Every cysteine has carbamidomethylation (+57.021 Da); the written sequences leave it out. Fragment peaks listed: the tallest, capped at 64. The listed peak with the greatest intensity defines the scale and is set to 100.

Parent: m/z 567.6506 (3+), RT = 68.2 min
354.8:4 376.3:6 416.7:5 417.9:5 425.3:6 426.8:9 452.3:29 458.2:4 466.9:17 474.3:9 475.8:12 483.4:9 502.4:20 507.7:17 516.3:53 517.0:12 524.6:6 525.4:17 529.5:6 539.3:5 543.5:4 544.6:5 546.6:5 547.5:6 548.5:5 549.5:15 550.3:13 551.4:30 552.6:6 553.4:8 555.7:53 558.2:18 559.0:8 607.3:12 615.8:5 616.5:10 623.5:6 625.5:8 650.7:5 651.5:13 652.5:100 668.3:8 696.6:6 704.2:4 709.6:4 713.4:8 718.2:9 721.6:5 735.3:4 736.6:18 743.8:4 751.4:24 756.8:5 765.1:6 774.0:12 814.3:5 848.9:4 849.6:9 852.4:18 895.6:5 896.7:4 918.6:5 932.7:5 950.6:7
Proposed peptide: K[Label:13C(6)15N(2)]EGNEGLLTVTVPAEK[Label:13C(6)15N(2)]
Estimated confidence: confident
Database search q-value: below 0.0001; Source protein: Trigger factor (tig, A6QHK9); Residues: 8-23; Species: Staphylococcus aureus; Neutral mass: 1699.930 Da; Stretches of unproven order: K1-G6, P13-K16
Fragment annotation:
- 425.3: b8(2+)
- 426.8: y8(2+)
- 452.3: y4
- 466.9: b9-H2O(2+)
- 475.8: b9(2+)
- 483.4: y9(2+)
- 516.3: b10-H2O(2+)
- 525.4: b10(2+)
- 551.4: y5
- 616.5: b12-H2O(2+)
- 623.5: b6
- 625.5: b12(2+)
- 652.5: y6
- 736.6: b7
- 751.4: y7
- 774.0: b15(2+) or y15-H2O(2+)
- 849.6: b8
- 852.4: y8
- 950.6: b9

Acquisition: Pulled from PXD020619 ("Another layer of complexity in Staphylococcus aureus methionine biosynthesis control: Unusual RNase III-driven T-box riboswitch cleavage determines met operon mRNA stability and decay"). Sample: Staphylococcus aureus subsp. aureus str. Newman. For digestion, trypsin was used. Fragmentation was done with CID. Fragments were measured at unit resolution, so match them within 0.5 m/z.